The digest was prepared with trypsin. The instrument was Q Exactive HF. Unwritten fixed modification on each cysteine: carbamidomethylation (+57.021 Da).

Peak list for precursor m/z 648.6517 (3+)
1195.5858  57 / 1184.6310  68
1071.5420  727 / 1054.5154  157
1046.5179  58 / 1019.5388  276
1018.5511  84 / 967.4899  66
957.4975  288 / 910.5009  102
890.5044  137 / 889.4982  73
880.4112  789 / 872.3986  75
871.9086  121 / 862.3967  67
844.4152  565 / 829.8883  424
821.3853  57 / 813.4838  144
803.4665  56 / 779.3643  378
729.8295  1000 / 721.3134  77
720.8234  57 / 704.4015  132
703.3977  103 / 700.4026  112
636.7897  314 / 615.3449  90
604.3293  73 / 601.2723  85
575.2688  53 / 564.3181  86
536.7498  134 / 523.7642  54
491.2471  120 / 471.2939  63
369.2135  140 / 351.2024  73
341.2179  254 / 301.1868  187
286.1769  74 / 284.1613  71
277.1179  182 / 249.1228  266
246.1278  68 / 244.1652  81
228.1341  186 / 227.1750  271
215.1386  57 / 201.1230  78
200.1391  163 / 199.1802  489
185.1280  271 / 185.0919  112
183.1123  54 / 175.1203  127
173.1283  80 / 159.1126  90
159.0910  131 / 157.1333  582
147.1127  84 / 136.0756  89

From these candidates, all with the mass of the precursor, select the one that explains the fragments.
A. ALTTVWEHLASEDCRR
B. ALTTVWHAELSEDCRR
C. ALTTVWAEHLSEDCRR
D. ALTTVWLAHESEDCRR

The answer is C, ALTTVWAEHLSEDCRR.

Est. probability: 0.99
Interpreted peaks: 157.1333 = a2, 159.0910 = imm W, 173.1283 = int. TV-CO, 175.1203 = y1, 183.1123 = int. TV-H2O, 185.1280 = b2, 201.1230 = int. TV, 215.1386 = int. LT, 246.1278 = y3^2, 286.1769 = b3, 369.2135 = b4-H2O, 491.2471 = y3, 536.7498 = y8^2, 601.2723 = y9^2, 636.7897 = y10^2, 720.8234 = y11-H2O^2, 721.3134 = y11-NH3^2, 729.8295 = y11^2, 779.3643 = y12^2, 829.8883 = y13^2, 880.4112 = y14^2